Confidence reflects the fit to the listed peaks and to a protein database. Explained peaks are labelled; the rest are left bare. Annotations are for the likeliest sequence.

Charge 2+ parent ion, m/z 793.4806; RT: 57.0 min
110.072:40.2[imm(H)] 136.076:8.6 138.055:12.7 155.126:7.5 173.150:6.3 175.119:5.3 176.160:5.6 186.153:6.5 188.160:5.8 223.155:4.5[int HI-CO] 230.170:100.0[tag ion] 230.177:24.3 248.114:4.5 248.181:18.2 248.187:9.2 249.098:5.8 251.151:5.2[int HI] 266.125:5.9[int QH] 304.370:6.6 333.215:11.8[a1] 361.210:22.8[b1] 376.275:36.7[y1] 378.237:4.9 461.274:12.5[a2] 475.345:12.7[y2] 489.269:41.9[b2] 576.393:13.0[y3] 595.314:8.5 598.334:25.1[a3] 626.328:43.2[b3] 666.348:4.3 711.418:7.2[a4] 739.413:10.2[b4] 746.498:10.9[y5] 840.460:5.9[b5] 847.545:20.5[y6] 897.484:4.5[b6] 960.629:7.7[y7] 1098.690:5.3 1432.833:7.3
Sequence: (tmt)-MQHITGLTVK(tmt)
Posterior probability: 0.99
Other candidates: none
Modified residues: a TMT 6/10/11-plex tag on the N-terminus and a TMT 6/10/11-plex tag on K10; Bond coverage: 9 of 9; Protein match: Prolyl 4-hydroxylase subunit alpha-2 (P4HA2, O15460); Protein positions: 402-411; Organism: Homo sapiens; Neutral mass: 1584.947 Da; Order not shown by the fragments: none

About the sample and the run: Taxonomy: Homo sapiens. Recorded for this sample: run type: fraction series; material: cells; fraction: 8. Digestion: trypsin. Mass spectrometer: Q Exactive HF. Fragmentation method: HCD.